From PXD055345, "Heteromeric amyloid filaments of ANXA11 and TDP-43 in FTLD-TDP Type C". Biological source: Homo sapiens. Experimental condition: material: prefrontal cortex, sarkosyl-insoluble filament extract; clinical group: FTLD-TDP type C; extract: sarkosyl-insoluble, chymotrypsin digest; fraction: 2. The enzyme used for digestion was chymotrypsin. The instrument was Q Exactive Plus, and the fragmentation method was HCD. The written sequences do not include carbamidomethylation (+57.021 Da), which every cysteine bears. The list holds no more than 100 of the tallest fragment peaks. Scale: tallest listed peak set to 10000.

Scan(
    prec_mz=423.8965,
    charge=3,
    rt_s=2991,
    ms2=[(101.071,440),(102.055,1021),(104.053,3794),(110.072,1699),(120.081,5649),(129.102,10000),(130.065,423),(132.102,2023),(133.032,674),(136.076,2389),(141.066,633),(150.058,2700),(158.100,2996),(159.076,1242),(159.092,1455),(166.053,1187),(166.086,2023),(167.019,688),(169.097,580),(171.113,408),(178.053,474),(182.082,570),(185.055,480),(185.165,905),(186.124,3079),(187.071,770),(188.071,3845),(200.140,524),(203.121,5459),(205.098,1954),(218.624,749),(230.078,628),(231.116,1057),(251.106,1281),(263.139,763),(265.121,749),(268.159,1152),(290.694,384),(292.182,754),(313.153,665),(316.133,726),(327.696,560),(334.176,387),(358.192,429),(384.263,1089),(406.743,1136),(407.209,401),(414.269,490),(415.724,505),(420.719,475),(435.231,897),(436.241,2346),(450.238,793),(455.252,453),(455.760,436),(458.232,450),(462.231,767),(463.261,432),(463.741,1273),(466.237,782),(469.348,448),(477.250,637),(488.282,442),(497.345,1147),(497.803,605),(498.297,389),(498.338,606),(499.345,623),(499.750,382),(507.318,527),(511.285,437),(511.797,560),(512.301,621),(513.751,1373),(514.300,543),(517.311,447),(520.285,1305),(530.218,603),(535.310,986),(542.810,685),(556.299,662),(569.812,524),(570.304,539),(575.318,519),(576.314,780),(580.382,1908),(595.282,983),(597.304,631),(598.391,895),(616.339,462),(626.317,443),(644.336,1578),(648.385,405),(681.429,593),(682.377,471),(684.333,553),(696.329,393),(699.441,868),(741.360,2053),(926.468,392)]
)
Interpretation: MVLGKGSFGKVM[Oxidation]
Confidence: 90%
Theoretical neutral mass: 1268.6621 Da
Precursor error: +4.4 ppm
Intensity explained: 25%
Bond coverage: 10 of 11
Precursor neutral mass: 1268.668 Da
Order not shown by the fragments: G9-K10
What each peak is: 102.06 y1-CH4SO; 104.05 imm(M); 120.08 imm(F); 166.05 y1; 203.12 a2; 231.12 b2; 265.12 y2; 435.23 y8^2; 450.24 y4; 463.74 y9^2; 488.28 y10-CH4SO^2; 520.29 y10^2; 569.81 y11^2; 597.30 y5; 684.33 y6; 741.36 y7; 926.47 y9